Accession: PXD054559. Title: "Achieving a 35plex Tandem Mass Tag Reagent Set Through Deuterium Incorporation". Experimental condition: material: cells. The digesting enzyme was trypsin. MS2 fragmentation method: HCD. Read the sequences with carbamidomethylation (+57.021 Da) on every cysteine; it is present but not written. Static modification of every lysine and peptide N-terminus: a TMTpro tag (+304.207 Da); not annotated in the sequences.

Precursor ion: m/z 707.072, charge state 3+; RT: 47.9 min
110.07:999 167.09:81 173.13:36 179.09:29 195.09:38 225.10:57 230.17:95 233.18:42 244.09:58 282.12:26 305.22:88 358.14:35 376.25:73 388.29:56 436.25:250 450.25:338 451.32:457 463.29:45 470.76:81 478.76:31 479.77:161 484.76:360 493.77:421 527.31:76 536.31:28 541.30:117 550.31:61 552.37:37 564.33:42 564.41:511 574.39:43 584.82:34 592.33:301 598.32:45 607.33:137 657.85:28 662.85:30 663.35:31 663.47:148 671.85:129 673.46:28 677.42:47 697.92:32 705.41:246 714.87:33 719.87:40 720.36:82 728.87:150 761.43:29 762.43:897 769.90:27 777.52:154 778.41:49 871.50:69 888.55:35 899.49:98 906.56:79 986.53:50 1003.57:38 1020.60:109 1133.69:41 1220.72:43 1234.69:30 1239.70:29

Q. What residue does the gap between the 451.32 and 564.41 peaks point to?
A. The two peaks differ by 113.09; this matches leucine or isoleucine (L/I), residue mass 113.08.

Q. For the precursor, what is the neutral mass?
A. Take the m/z, subtract 1.00728, multiply what remains by 3, and you get 2118.194 Da.

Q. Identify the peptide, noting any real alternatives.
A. ASELGHSLNENVLK
Probability correct: 99%

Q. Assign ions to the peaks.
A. 451.32 -> y1; 564.41 -> y2; 663.47 -> y3; 777.52 -> y4; 906.56 -> y5; 1020.60 -> y6; 1133.69 -> y7; 1220.72 -> y8; 376.25 -> b1; 463.29 -> b2; 592.33 -> b3; 705.41 -> b4; 762.43 -> b5; 899.49 -> b6; 450.25 -> b6^2; 986.53 -> b7; 493.77 -> b7^2; 550.31 -> b8^2; 607.33 -> b9^2; 671.85 -> b10^2; 728.87 -> b11^2; 778.41 -> b12^2; 888.55 -> y5-H2O; 1003.57 -> y6-NH3; 484.76 -> b7-H2O^2; 541.30 -> b8-H2O^2; 598.32 -> b9-H2O^2; 662.85 -> b10-H2O^2; 719.87 -> b11-H2O^2; 720.36 -> b11-NH3^2; 769.90 -> b12-NH3^2; 564.33 -> a3; 677.42 -> a4; 871.50 -> a6; 167.09 -> internal GH-CO; 195.09 -> internal GH; 225.10 -> internal HS; 244.09 -> internal NE; 282.12 -> internal GHS; 358.14 -> internal NEN; 110.07 -> imm H; 305.22 -> intact tag; 663.35 -> b10-H2O^2+i

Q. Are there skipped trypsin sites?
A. No, none.

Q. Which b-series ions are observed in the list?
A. b1, b2, b3, b4, b5, b6, b7, b8, b9, b10, b11 and b12.